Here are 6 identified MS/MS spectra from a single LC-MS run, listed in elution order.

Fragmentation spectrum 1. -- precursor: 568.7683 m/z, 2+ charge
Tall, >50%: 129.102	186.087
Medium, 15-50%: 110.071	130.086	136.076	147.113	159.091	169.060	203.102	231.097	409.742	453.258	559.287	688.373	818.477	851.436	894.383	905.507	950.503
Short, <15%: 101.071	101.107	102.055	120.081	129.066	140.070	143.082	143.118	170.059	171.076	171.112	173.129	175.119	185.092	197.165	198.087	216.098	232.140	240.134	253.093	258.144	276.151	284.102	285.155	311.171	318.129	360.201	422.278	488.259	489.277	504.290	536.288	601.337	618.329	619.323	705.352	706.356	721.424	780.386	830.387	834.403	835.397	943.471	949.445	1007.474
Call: WNESEASVGR via the M+2 peak
Confidence: 90%
Other candidates: none close
Bonds covered: 4 of 9
Order taken from the database: W1-E3, S4-E5, A6-V8
Fragment assignments: y1 at 175.119, y2 at 232.140, y5 at 489.277, y7 at 705.352, b2-NH3 at 284.102, immonium E at 102.055, immonium W at 159.091, y7 isotope at 706.356

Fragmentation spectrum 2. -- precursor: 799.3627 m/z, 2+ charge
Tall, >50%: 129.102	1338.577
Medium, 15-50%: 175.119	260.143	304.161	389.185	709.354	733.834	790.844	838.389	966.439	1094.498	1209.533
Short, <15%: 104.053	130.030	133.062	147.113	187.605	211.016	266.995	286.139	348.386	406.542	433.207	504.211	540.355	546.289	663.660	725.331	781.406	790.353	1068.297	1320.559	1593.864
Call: MKEDQQEYLEER
Confidence: 99%
Other candidates: none close
Bonds covered: 11 of 11
Order taken from the database: none
Fragment assignments: y1 at 175.119, y2 at 304.161, y3 at 433.207, y4 at 546.289, y5 at 709.354, y6 at 838.389, y7 at 966.439, y8 at 1094.498, y9 at 1209.533, y10 at 1338.577, y11++ at 733.834, b2 at 260.143, b3 at 389.185, b4 at 504.211, y10-H2O at 1320.559, y11-NH3++ at 725.331, precursor-H2O++ at 790.353, precursor-NH3++ at 790.844, immonium M at 104.053

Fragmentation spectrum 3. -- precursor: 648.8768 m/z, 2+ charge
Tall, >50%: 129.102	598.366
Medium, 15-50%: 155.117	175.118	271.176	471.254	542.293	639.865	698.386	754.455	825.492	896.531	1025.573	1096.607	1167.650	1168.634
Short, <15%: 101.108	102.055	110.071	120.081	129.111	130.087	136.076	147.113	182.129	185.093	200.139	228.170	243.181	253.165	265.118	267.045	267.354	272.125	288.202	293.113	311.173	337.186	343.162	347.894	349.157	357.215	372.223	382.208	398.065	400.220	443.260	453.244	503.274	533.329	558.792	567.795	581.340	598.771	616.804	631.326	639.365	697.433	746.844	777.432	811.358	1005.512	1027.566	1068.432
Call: KAAEAAGVPVNLR via the M+1 peak
Confidence: 99%
Other candidates: none close
Bonds covered: 10 of 12
Organism: Marchantia polymorpha
Order taken from the database: P9-N11
Fragment assignments: y1 at 175.118, y2 at 288.202, y5 at 598.366, y6 at 697.433, y7 at 754.455, y8 at 825.492, y9 at 896.531, y10 at 1025.573, y11 at 1096.607, y12 at 1167.650, b2 at 200.139, b3 at 271.176, b4 at 400.220, b5 at 471.254, b6 at 542.293, b8 at 698.386, y5-NH3 at 581.340, b2-H2O at 182.129, b3-H2O at 253.165, b4-H2O at 382.208, b5-H2O at 453.244, a1 at 101.108, a3 at 243.181, a4 at 372.223, a5 at 443.260, precursor-H2O++ at 639.365, precursor-NH3++ at 639.865, int. AAE at 272.125, int. PVN at 311.173, int. AAEA at 343.162, immonium E at 102.055

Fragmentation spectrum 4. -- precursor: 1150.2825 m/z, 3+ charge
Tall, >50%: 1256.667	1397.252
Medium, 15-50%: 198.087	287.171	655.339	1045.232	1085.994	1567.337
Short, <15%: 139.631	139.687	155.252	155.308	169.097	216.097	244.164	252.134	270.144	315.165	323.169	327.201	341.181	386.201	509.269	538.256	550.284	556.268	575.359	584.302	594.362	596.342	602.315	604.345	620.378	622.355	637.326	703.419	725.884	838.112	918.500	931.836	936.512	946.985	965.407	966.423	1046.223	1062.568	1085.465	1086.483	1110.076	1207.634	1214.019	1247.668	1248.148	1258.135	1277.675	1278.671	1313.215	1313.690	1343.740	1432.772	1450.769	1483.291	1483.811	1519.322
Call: GSAVPATAPALPPVPTKPMVDSRPPAPTAAPSSSPK via the M+1 peak
Confidence: 90%
Other candidates: none close
Bonds covered: 13 of 35
Organism: Marchantia polymorpha
Order taken from the database: G1-A3, P5-A6, P9-A10, P12-V14, P15-K17, P18-D21, S22-R23, P24-A30, P31-S34, P35-K36
Fragment assignments: y2 at 244.164, y6 at 602.315, y13 at 1207.634, y15 at 1450.769, y15++ at 725.884, y19++ at 946.985, y22++ at 1110.076, y25++ at 1256.667, y26++ at 1313.215, y28++ at 1397.252, y29++ at 1432.772, y30++ at 1483.291, y32++ at 1567.337, b3 at 216.097, b4 at 315.165, b7 at 584.302, b8 at 655.339, b11 at 936.512, y25-H2O++ at 1247.668, y25-NH3++ at 1248.148, b3-H2O at 198.087, b8-H2O at 637.326, b11-H2O at 918.500, a4 at 287.171, int. PA at 169.097, int. PAT-H2O at 252.134, int. PAT at 270.144, int. PTK at 327.201, int. PATA at 341.181, int. PATAPA at 509.269, int. PPVPTK at 620.378

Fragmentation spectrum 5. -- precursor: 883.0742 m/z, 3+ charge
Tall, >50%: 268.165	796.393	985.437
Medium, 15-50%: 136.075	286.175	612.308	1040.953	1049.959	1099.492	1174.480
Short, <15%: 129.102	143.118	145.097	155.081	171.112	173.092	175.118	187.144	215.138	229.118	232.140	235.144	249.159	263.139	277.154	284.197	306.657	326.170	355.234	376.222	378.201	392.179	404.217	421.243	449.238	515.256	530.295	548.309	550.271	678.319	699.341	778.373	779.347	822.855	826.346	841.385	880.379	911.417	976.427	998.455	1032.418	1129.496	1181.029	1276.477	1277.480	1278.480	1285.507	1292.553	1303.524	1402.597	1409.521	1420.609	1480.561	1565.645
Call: ATLYVEPIDSHQYMSDPSPPGEGR via the M+1 peak
Confidence: 99%
Other candidates: none close
Bonds covered: 18 of 23
Order taken from the database: A1-T2, P7-D9, P20-E22
Fragment assignments: y1 at 175.118, y2 at 232.140, y5 at 515.256, y6 at 612.308, y6++ at 306.657, y7 at 699.341, y8 at 796.393, y9 at 911.417, y10 at 998.455, y11 at 1129.496, y12 at 1292.553, y13 at 1420.609, y14++ at 779.347, y15++ at 822.855, y18++ at 985.437, y19++ at 1049.959, y20++ at 1099.492, y21++ at 1181.029, b2 at 173.092, b3 at 286.175, b4 at 449.238, b5 at 548.309, y13-H2O at 1402.597, y18-H2O++ at 976.427, y19-H2O++ at 1040.953, b2-H2O at 155.081, b3-H2O at 268.165, b5-H2O at 530.295, a2 at 145.097, a4 at 421.243, int. TL-CO at 187.144, int. TL at 215.138, int. VE at 229.118, int. YV-CO at 235.144, int. LY-CO at 249.159, int. YV at 263.139, int. LY at 277.154, int. VEP at 326.170, int. LYV at 376.222, int. TLY at 378.201, int. YVE at 392.179, int. PIDSHQ at 678.319, immonium Y at 136.075

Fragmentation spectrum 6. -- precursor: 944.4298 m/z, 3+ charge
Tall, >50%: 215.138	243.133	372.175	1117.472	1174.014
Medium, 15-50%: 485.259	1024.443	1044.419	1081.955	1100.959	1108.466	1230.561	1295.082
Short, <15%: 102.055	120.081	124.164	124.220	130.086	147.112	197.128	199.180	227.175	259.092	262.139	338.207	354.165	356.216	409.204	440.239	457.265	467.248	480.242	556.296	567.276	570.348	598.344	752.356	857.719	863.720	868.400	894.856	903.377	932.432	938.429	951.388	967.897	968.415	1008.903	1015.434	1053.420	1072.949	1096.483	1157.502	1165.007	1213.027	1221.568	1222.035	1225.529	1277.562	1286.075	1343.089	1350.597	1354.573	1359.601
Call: LEELLADLENLSVEEQSEGQSAFDK with a calcium ion in place of two protons (+37.947 Da); the site is not settled
Confidence: 90%
Other candidates: none close
Fragment assignments: y1 at 147.112, y2 at 262.139, y3 at 409.204, y4 at 480.242, y5 at 567.276, y7 at 752.356, y10 at 1096.483, y11 at 1225.529, y16++ at 903.377, y17++ at 967.897, y18++ at 1024.443, y19++ at 1081.955, y20++ at 1117.472, y21++ at 1174.014, y22++ at 1230.561, y23++ at 1295.082, y23+++ at 863.720, y24++ at 1359.601, b2 at 243.133, b3 at 372.175, b4 at 485.259, b5 at 598.344, y1-NH3 at 130.086, y16-NH3++ at 894.856, y18-H2O++ at 1015.434, y19-H2O++ at 1072.949, y20-H2O++ at 1108.466, y21-H2O++ at 1165.007, y22-NH3++ at 1222.035, y23-H2O++ at 1286.075, y24-H2O++ at 1350.597, b3-H2O at 354.165, b4-H2O at 467.248, a2 at 215.138, a4 at 457.265, a5 at 570.348, precursor-H2O+++ at 938.429, int. LL-CO at 199.180, int. LL at 227.175, int. EE at 259.092, int. ELL-H2O at 338.207, int. ELL at 356.216, immonium E at 102.055, immonium F at 120.081

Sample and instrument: The biological material was derived from Marchantia polymorpha. Recorded for this sample: run type: fraction series; material: thallus with rhizoids; pooled conditions: Tak-1, Tak-2, Mpfer-1, Mpmri-1; extract: strong cation exchange fractionation; fraction: SCX fraction 7. Enzyme used for proteolysis: trypsin. Precursors were fragmented using HCD; instrument: Q Exactive Plus.